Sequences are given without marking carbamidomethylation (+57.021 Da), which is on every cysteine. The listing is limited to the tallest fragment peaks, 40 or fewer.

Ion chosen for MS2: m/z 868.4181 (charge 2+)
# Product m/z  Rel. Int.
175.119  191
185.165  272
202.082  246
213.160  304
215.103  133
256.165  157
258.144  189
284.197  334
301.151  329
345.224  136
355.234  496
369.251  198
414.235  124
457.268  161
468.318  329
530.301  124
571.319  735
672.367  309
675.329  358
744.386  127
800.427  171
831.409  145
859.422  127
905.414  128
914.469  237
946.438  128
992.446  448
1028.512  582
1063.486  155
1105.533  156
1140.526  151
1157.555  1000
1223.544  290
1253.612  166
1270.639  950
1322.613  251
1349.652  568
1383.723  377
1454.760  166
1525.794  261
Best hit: SAVEPFISTEMSPANR
Est. probability: 90%
Calculated mass: 1734.8247 Da
Intensity explained: 22%
Residues whose order the peaks leave open: S1-V3, P5-F6, T9-E10, M11-N15
Annotated peaks:
175.12 → y1 +R
675.33 → y6
905.41 → y8 +TE
992.45 → y9 +S
1105.53 → y10 +I
1349.65 → y12 +PF
258.14 → b3 +SAV
744.39 → b7
914.47 → b9-H2O
859.42 → prec-H2O 2+

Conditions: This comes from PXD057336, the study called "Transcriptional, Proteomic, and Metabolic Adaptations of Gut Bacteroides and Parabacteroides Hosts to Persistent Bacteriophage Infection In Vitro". The proteins underwent trypsin digestion. These are HCD spectra acquired on Orbitrap Exploris 480.